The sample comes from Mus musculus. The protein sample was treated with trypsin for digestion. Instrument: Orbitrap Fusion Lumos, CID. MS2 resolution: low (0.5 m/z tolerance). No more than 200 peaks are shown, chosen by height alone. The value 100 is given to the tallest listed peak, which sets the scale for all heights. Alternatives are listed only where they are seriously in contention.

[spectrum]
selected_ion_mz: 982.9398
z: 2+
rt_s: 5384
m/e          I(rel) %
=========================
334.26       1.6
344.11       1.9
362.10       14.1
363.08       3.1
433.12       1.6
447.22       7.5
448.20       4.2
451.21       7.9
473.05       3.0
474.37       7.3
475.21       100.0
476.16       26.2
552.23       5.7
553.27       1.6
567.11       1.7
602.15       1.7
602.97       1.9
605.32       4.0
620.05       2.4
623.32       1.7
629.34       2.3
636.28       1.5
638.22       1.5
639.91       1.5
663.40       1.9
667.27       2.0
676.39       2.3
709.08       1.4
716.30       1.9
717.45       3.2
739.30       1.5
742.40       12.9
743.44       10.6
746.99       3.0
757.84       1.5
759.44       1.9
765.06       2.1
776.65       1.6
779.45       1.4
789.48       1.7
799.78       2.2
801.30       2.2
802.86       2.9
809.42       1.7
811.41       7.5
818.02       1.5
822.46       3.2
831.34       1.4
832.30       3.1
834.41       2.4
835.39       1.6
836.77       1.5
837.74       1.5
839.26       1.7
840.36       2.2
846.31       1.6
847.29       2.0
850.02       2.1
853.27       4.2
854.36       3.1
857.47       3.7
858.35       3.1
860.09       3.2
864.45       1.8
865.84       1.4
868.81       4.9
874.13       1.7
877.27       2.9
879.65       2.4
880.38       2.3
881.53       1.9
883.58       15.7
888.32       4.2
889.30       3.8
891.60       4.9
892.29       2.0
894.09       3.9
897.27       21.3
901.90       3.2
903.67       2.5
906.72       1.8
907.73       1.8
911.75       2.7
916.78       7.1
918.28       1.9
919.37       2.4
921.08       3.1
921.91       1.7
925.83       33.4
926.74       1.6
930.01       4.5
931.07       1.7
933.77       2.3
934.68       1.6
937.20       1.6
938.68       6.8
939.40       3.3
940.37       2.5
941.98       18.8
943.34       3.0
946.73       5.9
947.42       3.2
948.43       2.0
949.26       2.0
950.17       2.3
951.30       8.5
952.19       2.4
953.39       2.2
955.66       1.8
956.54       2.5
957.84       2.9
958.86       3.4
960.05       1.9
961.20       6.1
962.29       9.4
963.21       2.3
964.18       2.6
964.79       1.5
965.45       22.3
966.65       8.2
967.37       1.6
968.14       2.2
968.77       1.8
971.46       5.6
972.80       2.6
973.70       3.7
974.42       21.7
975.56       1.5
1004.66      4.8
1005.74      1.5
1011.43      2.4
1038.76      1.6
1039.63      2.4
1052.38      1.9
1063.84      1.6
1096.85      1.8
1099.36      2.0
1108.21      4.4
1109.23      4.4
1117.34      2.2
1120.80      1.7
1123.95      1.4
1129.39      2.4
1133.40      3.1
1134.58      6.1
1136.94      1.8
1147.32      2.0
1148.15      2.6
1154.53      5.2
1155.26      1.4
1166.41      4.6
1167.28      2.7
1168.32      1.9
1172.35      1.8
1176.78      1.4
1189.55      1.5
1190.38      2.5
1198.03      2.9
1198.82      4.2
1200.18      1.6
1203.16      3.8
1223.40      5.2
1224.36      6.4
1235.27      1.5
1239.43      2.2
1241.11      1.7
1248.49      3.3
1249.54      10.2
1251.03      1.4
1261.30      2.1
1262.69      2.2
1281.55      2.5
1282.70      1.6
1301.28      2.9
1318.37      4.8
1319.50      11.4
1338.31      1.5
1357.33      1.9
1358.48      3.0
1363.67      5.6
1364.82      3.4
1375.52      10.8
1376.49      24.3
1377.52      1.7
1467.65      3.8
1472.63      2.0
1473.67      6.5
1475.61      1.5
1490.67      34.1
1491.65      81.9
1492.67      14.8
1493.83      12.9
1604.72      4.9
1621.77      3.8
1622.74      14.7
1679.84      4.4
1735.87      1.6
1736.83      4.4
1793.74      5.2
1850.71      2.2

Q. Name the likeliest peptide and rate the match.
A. (+304.21)-GIPGLDM(+15.99)EDDEEGGGGP
Conf.: 99%

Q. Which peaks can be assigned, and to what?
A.
362.10 → b1
363.08 → b1 13C
447.22 → a2
473.05 → y6
475.21 → b2
476.16 → b2 13C
629.34 → b4
742.40 → b5
832.30 → y9
857.47 → b6
943.34 → y10-H2O
961.20 → y10
1108.21 → y11
1133.40 → b8
1223.40 → y12
1248.49 → b9
1318.37 → y13-H2O
1363.67 → b10
1364.82 → b10 13C
1375.52 → y14-H2O
1490.67 → y15
1621.77 → b12

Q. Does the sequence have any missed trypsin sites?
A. Count: 0.